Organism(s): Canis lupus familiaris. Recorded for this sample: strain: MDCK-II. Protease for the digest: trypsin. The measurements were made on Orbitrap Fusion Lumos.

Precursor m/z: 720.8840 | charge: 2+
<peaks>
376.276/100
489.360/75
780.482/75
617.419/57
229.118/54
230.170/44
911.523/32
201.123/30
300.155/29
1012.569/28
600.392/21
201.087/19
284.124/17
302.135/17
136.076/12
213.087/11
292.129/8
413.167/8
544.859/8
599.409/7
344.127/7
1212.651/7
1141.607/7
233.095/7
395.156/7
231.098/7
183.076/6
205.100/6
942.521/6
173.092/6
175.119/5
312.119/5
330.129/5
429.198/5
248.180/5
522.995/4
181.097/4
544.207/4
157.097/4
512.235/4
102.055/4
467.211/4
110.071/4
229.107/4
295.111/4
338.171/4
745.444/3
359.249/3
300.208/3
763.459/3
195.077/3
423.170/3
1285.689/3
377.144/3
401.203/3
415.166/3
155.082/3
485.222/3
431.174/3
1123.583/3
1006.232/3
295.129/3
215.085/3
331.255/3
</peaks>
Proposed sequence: VEAETMYQIK(tmt) (firm)
Molecular formula: C61[13C]4H106N13[15N]O20S; Monoisotopic mass: 1439.7533 Da; Precursor mass error: +0.1 ppm; Intensity explained: 86%; Stretches of unproven order: V1-E2
Identified fragments: 102.055 Imm-E | 136.076 Imm-Y | 173.092 internal-EA-CO | 183.076 internal-EA-H2O | 201.087 internal-EA | 201.123 a2 | 205.100 internal-TM-CO | 213.087 internal-ET-H2O | 215.085 internal-TM-H2O | 229.118 b2 | 230.170 tag ion | 231.098 internal-ET | 233.095 internal-TM | 284.124 internal-AET-H2O | 292.129 internal-YQ | 295.111 internal-MY | 300.155 b3 | 302.135 internal-AET | 312.119 internal-EAE-H2O | 330.129 internal-EAE | 359.249 y1-NH3 | 376.276 y1 | 401.203 a4 | 423.170 internal-MYQ | 429.198 b4 | 431.174 internal-EAET | 489.360 y2 | 512.235 b5-H2O | 599.409 y3-H2O | 600.392 y3-NH3 | 617.419 y3 | 763.459 y4-NH3 | 780.482 y4 | 911.523 y5 | 1012.569 y6 | 1141.607 y7 | 1212.651 y8